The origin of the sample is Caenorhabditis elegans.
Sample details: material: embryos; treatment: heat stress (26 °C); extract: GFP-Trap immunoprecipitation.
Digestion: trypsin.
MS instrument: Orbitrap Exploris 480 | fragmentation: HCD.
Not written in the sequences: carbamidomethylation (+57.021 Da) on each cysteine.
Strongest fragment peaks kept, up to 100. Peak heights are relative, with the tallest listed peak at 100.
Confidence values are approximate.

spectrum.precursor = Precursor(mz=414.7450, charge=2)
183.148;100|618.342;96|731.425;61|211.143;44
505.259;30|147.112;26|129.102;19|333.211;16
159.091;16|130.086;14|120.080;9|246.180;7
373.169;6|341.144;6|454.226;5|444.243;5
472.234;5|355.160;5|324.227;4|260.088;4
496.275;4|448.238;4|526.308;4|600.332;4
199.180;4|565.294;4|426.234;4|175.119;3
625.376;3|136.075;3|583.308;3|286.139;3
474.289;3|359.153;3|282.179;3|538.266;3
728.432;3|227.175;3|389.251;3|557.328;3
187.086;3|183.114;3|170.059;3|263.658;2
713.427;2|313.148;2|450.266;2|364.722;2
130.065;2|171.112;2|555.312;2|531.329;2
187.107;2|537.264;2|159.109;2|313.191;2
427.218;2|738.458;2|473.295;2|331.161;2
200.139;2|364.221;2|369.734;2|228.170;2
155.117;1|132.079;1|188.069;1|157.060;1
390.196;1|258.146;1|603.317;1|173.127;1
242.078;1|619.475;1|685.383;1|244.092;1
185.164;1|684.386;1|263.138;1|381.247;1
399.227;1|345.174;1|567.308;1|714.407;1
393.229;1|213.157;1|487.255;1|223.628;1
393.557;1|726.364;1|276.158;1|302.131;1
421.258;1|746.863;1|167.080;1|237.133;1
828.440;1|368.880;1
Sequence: PLLGDSVK
Reliability: 99%
Modifications: none; Calculated monoisotopic mass: 827.4753 Da; Share of listed intensity explained: 74%; Backbone bonds with an ion: 7 of 7; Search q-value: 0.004; Protein match: Prion-like-(Q/N-rich)-domain-bearing protein (pqn-27, O02238); Specificity: one end was not made by the enzyme; Order taken from the database: none
Annotated peaks:
129.102  y1-H2O
130.086  y1-NH3
147.112  y1
171.112  internal LG
183.148  a2
187.107  internal SV
199.180  internal LL-CO
211.143  b2
227.175  internal LL
228.170  y2-H2O
242.078  internal GDS-H2O
246.180  y2
260.088  internal GDS
286.139  internal LGD
302.131  internal DSV
324.227  b3
333.211  y3
359.153  internal GDSV
373.169  internal LGDS
381.247  b4
448.238  y4
496.275  b5
505.259  y5
555.312  a6
565.294  b6-H2O
583.308  b6
600.332  y6-H2O
618.342  y6
731.425  y7